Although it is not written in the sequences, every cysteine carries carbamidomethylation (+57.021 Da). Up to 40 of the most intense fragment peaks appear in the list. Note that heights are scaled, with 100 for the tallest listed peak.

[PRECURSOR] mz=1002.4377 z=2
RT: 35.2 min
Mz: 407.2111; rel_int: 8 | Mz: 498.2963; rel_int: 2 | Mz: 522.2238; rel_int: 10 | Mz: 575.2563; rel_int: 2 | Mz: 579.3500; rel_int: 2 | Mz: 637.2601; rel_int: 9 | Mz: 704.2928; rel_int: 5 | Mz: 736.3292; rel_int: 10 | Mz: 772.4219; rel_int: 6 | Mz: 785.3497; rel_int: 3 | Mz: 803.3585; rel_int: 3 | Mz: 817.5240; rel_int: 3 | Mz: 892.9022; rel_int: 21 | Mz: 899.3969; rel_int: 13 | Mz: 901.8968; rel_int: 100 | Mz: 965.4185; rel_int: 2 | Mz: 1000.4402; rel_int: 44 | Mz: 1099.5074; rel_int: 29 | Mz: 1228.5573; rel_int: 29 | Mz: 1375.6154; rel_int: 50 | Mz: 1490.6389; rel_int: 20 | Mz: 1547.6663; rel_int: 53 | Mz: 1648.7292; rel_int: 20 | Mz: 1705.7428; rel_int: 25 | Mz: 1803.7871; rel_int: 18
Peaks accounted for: 407.21 -> y3 | 522.22 -> y4 | 637.26 -> y5 | 736.33 -> y6 | 899.40 -> y7 | 1000.44 -> y8 | 1099.51 -> y9 | 1228.56 -> y10 | 1375.62 -> y11 | 1490.64 -> y12 | 1547.67 -> y13 | 1648.73 -> y14 | 1705.74 -> y15 | 901.90 -> y16 2+ | 892.90 -> y16-H2O 2+
Candidate: SNPGTGDFEVTYVDDTMR (very high, 99%)
Intensity explained: 90%
Backbone bonds with an ion: 14 of 17
Termini: one end was not made by the enzyme

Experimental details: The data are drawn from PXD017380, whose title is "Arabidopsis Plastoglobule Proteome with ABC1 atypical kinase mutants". The sample was obtained from Arabidopsis thaliana. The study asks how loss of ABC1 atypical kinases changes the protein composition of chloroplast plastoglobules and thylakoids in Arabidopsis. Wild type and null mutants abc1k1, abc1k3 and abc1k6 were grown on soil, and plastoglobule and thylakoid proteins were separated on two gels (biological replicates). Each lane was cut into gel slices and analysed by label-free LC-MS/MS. Experimental condition: strain: Col-0; time: 2.5 weeks growth; medium: soil, 16 hour photoperiod. Proteolysis: trypsin. Spectrometer: Q Exactive.